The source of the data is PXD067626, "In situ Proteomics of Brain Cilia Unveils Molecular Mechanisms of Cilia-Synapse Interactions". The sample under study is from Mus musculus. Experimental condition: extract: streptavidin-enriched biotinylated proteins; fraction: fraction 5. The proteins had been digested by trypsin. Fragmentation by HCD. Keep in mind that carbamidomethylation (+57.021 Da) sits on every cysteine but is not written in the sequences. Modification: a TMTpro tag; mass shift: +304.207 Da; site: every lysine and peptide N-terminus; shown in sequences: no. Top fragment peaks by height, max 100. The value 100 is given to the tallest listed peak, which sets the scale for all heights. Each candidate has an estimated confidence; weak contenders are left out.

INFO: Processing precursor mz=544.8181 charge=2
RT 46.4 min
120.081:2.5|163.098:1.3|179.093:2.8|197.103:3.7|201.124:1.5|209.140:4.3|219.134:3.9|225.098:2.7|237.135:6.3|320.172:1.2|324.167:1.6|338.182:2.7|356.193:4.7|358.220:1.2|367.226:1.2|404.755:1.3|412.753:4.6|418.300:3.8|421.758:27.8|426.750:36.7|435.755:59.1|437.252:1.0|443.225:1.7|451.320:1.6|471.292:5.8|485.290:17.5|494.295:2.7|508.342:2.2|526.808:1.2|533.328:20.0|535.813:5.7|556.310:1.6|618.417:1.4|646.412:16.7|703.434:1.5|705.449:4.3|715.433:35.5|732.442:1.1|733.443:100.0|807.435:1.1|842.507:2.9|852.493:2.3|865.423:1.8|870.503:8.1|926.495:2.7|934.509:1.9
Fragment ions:
219.134,y2
356.193,y3
443.225,y4
556.310,y5
418.300,b1
533.328,b2
646.412,b3
733.443,b4
870.503,b5
435.755,b5^2
485.290,b6^2
201.124,y2-18
338.182,y3-18
715.433,b4-18
852.493,b5-18
426.750,b5-18^2
618.417,a3
705.449,a4
842.507,a5
535.813,prec-18^2
197.103,internal-SH-28
209.140,internal-HV-28
225.098,internal-SH
237.135,internal-HV
324.167,internal-SHV
437.252,internal-LSHV
Match: IDLSHVT, probability 99%
Modified residues: only the fixed ones | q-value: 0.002 | Observed mass: 1087.622 Da | Specificity: one end was not made by the enzyme